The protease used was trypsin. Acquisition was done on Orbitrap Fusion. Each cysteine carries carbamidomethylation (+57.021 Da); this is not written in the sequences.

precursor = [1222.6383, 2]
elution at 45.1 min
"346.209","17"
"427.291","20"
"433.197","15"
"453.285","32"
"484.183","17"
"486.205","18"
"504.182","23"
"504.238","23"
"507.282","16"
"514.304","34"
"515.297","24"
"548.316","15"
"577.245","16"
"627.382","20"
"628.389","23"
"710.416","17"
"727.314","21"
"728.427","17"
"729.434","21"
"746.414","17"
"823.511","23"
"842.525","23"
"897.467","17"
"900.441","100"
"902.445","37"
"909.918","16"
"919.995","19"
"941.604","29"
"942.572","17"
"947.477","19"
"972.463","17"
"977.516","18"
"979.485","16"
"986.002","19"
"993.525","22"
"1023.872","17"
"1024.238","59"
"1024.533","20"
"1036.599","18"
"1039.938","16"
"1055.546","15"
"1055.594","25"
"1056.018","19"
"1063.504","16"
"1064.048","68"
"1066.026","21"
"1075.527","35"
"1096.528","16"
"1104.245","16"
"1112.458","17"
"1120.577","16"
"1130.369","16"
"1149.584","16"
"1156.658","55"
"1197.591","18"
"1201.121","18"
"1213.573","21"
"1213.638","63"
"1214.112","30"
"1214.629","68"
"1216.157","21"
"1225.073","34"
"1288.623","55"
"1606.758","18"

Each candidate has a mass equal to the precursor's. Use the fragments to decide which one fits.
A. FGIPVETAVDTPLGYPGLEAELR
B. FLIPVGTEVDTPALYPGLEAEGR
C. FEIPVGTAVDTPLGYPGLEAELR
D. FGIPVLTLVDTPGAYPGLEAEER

D, which is FGIPVLTLVDTPGAYPGLEAEER.

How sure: very strong, 99%
Interpreted peaks: 427.291 internal-VLTL, 433.197 y3, 504.238 y4, 514.304 b5, 627.382 b6, 710.416 b7-H2O, 728.427 b7, 823.511 b8-H2O, 900.441 y8, 1055.546 y20-NH3++, 1055.594 b10, 1063.504 y9, 1064.048 y20++, 1120.577 y21++, 1156.658 b11, 1213.638 prec-H2O++, 1214.112 prec-NH3++, 1288.623 y12